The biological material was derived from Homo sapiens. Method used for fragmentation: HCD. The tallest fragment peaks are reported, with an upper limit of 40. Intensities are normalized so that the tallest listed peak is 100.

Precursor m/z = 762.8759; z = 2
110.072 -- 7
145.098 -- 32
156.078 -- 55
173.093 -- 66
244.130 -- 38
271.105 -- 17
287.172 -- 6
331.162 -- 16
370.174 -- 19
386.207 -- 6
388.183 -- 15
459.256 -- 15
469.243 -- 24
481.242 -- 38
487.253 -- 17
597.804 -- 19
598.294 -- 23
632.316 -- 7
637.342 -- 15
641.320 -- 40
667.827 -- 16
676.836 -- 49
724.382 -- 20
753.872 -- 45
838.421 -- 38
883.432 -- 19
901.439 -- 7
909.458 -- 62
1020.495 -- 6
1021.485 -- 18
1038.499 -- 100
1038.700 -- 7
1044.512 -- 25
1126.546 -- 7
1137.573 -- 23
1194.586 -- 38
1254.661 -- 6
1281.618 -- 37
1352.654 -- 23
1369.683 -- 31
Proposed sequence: TAASGVEANSRPLDH
Probability correct: 99%
Modifications: none
Elemental formula: C62H101N21O24
Mass error: +2.9 ppm
Share of listed intensity explained: 95%
Bonds covered: 12 of 14
Protein match: PDZ and LIM domain protein 1 (PDLIM1, O00151)
Protein positions: 167-181
Assigned peaks: 110.072 [immonium H] | 145.098 [a2] | 156.078 [y1] | 173.093 [b2] | 244.130 [b3] | 271.105 [y2] | 331.162 [b4] | 370.174 [b5-H2O] | 388.183 [b5] | 459.256 [a6] | 469.243 [b6-H2O] | 481.242 [y4] | 487.253 [b6] | 597.804 [y11++] | 598.294 [b7-H2O] | 632.316 [y12-H2O++] | 637.342 [y5] | 641.320 [y12++] | 667.827 [y13-H2O++] | 676.836 [y13++] | 724.382 [y6] | 753.872 [parent-H2O++] | 838.421 [y7] | 909.458 [y8] | 1020.495 [y9-H2O] | 1021.485 [y9-NH3] | 1038.499 [y9] | 1044.512 [b11] | 1137.573 [y10] | 1194.586 [y11] | 1254.661 [b13] | 1281.618 [y12] | 1352.654 [y13] | 1369.683 [b14]